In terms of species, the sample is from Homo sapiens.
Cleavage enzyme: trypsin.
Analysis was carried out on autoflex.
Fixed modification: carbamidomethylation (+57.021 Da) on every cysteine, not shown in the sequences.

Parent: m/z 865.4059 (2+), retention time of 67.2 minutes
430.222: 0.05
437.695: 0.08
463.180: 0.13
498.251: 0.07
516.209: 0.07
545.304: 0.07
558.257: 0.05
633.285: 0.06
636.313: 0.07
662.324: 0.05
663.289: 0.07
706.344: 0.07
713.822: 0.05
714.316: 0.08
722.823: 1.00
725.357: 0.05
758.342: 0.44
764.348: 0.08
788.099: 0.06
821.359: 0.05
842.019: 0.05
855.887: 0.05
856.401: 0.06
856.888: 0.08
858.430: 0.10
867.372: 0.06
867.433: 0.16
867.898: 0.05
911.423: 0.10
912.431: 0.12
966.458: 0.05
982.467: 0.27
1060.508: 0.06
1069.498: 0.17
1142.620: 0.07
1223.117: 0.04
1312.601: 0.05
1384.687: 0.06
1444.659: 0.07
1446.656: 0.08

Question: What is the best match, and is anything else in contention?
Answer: LTAPDYSAFETDIMR
Confidence: near certain, 99%

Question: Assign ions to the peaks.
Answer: 463.180 (internal-PDYS), 498.251 (b5), 713.822 (y12-H2O 2+), 714.316 (y12-NH3 2+), 722.823 (y12 2+), 758.342 (y13 2+), 764.348 (y6), 856.401 (p-H2O 2+), 856.888 (p-NH3 2+), 911.423 (y7), 966.458 (b9), 982.467 (y8), 1069.498 (y9), 1444.659 (y12)